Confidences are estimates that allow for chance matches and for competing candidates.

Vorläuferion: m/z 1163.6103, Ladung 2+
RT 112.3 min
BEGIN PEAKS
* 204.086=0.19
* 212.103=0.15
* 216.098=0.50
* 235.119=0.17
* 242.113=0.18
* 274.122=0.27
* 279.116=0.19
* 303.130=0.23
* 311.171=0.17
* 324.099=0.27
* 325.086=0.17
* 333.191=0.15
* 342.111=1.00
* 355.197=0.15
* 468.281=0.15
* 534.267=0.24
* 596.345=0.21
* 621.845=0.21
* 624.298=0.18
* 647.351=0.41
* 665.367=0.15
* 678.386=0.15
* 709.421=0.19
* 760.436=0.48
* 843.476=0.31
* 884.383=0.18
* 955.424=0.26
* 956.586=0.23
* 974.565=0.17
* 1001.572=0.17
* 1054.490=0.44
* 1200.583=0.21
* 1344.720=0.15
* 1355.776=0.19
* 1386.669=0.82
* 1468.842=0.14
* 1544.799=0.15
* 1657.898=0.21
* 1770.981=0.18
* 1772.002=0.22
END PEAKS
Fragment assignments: y2 = 342.111, b2 = 216.098, b3 = 303.130, b13 = 1344.720, b15 = 1544.799, b16 = 1657.898, b17 = 1770.981, y2-H2O = 324.099, internal-SPG = 242.113, internal-PGSL = 355.197, internal-PGSLL = 468.281, internal-PHVEA = 534.267, internal-PGSLLQ = 596.345, internal-PHVEAL = 647.351
Top candidate: SQSPGSLLQLPHVEALLTLC(cam)Y (85%)
Chemical formula: C104H168N26O32S
Cleavages seen: 7 of 20
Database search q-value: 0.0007

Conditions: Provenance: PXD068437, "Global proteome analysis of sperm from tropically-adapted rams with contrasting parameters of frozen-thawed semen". The sample was taken from Ovis aries. The sample: strain: hair sheep. Digestion enzyme: trypsin. The experiment used Q Exactive Plus as its mass spectrometer.